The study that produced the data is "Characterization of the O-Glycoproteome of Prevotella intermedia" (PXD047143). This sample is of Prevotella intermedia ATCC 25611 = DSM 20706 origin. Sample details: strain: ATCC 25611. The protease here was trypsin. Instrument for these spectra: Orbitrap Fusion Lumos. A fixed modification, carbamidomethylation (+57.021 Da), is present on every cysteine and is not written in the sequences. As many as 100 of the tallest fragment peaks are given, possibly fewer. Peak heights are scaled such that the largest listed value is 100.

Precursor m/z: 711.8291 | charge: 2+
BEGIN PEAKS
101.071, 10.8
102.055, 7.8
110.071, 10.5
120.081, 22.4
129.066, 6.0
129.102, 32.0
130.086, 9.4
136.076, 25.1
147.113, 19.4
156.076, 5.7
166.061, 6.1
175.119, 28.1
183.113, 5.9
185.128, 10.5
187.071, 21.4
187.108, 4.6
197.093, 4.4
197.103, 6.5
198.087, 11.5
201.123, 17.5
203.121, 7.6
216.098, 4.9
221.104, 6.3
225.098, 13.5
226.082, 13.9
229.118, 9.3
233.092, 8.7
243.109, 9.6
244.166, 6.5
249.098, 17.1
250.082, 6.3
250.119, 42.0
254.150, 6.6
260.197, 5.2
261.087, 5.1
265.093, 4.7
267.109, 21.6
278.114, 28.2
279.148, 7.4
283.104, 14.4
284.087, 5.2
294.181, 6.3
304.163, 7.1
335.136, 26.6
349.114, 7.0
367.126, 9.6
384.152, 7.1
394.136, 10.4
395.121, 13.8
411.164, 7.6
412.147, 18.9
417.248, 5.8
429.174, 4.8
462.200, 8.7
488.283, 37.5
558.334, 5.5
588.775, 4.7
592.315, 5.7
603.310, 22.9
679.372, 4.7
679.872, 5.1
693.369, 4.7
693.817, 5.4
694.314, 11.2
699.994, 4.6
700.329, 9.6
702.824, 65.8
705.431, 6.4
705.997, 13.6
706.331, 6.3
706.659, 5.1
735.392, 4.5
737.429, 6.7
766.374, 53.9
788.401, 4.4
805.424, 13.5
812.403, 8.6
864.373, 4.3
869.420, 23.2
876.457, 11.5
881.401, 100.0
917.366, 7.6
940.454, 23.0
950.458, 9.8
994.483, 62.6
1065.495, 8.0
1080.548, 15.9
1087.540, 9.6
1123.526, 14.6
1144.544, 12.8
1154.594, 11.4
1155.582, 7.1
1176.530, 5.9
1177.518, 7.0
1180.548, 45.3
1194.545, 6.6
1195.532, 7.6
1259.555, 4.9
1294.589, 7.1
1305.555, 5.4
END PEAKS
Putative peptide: QNGEIDYDALER [very strong]
PTMs: none
Theoretical neutral mass: 1421.6423 Da
Error: +1.0 ppm
Bonds covered: 11 of 11
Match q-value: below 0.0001
From protein: 4-hydroxy-tetrahydrodipicolinate synthase (dapA, A0A2M8M7C7)
Residues: 18-29
Protein's organism: Prevotella intermedia
Measured neutral mass: 1421.644 Da
Order not fixed by the main ion series: none
Peaks accounted for: 881.40 = y7 | 702.82 = prec-H2O²⁺ | 994.48 = y8 | 766.37 = y6 | 1180.55 = y10 | 488.28 = y4 | 175.12 = y1 | 136.08 = imm. Y | 603.31 = y5 | 187.07 = internal GE | 412.15 = b4-NH3 | 201.12 = internal ID-CO | 1123.53 = y9 | 283.10 = b3-NH3 | 226.08 = b2-NH3 | 225.10 = b2-H2O | 101.07 = a1 | 185.13 = internal AL | 243.11 = b2 | 229.12 = internal ID | 102.06 = imm. E | 917.37 = b8-H2O | 411.16 = b4-H2O | 1294.59 = y11 | 304.16 = y2 | 417.25 = y3 | 429.17 = b4 | 864.37 = y7-NH3
Looks chimeric with: NYGFAGGYNM(+15.99)ALK, 2+, precursor 711.33. Ions: 147.11 = y1 | 260.20 = y2 | 278.11 = b2 | 335.14 = b3 | 592.32 = y5 | 869.42 = y8 | 940.45 = y9 | 1144.54 = y11